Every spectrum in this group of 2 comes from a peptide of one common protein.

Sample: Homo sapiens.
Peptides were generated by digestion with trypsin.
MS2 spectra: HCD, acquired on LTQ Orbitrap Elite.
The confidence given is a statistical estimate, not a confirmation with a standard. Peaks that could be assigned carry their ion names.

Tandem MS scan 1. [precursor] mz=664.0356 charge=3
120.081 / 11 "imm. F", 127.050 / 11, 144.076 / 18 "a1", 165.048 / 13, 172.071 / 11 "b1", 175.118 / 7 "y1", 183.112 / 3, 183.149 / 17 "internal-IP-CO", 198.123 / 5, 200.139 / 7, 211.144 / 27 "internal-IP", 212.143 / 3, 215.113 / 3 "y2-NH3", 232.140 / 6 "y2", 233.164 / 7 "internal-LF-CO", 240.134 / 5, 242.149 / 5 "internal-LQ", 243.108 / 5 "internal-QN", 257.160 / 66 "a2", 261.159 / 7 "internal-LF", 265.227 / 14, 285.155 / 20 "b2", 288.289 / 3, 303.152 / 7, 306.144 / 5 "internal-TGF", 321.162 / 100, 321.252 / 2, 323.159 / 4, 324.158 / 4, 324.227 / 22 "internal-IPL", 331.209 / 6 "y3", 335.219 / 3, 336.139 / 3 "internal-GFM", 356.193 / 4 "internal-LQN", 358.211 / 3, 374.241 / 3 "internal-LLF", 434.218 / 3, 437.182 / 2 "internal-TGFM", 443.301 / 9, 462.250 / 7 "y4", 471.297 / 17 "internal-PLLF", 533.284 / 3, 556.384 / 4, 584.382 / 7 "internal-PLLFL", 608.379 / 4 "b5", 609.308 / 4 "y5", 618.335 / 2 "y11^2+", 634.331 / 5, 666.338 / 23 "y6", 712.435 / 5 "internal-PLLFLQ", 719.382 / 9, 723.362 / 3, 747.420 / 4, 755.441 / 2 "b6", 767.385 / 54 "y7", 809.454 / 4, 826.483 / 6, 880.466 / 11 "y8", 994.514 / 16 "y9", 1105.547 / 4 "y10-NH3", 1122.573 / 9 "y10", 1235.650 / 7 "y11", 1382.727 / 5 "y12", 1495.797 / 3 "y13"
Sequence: [Carbamidomethyl]-NIPLLFLQNITGFMVGR
Assignment confidence: highly likely

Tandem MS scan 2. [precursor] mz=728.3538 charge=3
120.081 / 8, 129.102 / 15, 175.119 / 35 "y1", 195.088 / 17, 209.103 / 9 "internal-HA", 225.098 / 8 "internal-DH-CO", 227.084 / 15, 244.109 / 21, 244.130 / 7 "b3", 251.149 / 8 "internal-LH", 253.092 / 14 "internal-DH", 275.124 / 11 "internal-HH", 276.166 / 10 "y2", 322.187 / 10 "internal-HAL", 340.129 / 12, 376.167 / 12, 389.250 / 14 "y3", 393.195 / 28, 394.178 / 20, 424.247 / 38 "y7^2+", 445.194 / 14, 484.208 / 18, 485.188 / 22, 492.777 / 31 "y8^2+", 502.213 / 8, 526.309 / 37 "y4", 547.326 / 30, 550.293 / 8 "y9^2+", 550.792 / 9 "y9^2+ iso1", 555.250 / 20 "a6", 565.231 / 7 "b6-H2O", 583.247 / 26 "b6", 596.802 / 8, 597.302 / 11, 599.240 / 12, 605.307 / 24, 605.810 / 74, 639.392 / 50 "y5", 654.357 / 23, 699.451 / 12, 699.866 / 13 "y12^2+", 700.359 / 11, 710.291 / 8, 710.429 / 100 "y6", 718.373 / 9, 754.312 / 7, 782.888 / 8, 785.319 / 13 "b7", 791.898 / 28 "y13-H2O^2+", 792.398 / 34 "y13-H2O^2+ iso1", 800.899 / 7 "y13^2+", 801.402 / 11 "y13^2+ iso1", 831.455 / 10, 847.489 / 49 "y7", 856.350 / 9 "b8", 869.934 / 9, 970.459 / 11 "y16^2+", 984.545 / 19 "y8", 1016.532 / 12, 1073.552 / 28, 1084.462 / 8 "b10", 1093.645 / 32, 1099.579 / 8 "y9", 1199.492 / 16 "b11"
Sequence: SGVSDHW[Oxidation]ALDDHHALHLTR
Assignment confidence: highly likely

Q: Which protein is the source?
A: Methylcrotonoyl-CoA carboxylase beta chain, mitochondrial (MCCC2, Q9HCC0).

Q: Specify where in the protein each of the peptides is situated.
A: SGVSDHWALDDHHALHLTR (270-288), NIPLLFLQNITGFMVGR (395-411).

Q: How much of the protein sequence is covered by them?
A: 36 of 563 residues; coverage 6%.